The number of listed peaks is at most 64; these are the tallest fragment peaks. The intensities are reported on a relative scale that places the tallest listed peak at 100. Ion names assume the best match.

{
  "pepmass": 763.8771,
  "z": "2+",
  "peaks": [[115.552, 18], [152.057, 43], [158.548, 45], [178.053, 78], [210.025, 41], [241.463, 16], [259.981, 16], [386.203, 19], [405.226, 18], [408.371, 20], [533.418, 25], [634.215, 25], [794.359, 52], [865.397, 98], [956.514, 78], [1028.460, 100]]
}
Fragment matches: 794.359 y7+; 865.397 y8+; 1028.460 y9+; 386.203 b4+
Possible sequences: {"LGSQIYAMAGMQTR": "fairly high"}
Modifications: none
Calculated monoisotopic mass: 1525.7381 Da
Precursor mass error: +1.0 ppm
Bonds covered: 4 of 13
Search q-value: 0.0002
Source protein: Cytochrome bo(3) ubiquinol oxidase subunit 2 (cyoA, P0ABJ1)
Residues: 179-192
Taxon: Escherichia coli
Observed mass: 1525.740 Da
Stretches of unproven order: L1-Q4, M8-R14

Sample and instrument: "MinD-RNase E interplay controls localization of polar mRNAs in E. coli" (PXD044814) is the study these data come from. Sample organism: Escherichia coli. Experimental condition: strain: chi1488 (minicell-producing); material: minicells (cell poles); extract: anti-GFP pull-down of MS2-GFP-bound RNA, on-bead tryptic digest. Protease: trypsin. The measurements were made on Q Exactive Plus. The software merged each recognised isotope cluster into one peak at charge 1.